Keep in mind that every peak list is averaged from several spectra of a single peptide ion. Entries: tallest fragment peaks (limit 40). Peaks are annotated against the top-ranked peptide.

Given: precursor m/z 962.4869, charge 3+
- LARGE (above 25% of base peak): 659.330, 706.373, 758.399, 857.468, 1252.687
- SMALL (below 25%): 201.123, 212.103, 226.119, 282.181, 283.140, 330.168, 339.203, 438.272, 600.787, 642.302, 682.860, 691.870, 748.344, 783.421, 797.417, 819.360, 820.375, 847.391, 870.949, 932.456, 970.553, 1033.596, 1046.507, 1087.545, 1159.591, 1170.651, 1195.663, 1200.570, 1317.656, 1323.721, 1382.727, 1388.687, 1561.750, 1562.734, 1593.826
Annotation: y9 at 1087.545, y12 at 1388.687, b10 at 1200.570, b10^2+ at 600.787, y7-NH3 at 783.421
Matches:
  IADRMEQNLELLATAETWDN(deam)GKPIR (0.60)

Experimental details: The sample material stems from Escherichia coli. Peptide fragmentation: HCD.